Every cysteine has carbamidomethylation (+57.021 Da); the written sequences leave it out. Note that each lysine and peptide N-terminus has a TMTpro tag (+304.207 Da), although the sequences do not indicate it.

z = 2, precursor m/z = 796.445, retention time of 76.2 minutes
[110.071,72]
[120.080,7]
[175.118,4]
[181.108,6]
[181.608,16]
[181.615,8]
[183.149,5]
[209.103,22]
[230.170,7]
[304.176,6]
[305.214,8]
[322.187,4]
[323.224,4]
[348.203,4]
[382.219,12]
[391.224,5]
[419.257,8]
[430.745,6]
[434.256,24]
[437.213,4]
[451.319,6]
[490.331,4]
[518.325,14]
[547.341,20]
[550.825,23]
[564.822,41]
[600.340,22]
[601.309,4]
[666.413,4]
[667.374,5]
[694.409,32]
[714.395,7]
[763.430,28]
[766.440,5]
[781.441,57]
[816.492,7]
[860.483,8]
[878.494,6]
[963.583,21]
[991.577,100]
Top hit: ELFSPLHALNF - 99%
Mods: only the fixed ones; Elemental formula: C70[13C]7H115N15[15N]2O19; Matched intensity: 77%; Precursor neutral mass: 1590.875 Da; Specificity: one end was not made by the enzyme; Residues the ladder does not order: L9-F11
Interpreted peaks:
- H immonium, 110.071
- F immonium, 120.080
- internal-HA-CO, 181.108
- internal-HA, 209.103
- cleaved tag, 305.214
- internal-LHA, 322.187
- internal-PLH, 348.203
- b1, 434.256
- b2, 547.341
- b7++, 564.822
- b8++, 600.340
- y5, 601.309
- a3, 666.413
- b3, 694.409
- y6, 714.395
- b4-H2O, 763.430
- b4, 781.441
- b5-H2O, 860.483
- b5, 878.494
- a6, 963.583
- b6, 991.577

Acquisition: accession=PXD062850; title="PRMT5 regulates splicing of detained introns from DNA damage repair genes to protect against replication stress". This one is from Homo sapiens. Sample details: material: Merkel cell carcinoma cells. Proteolytic enzyme: trypsin. Instrument: Orbitrap Eclipse (fragmentation by HCD).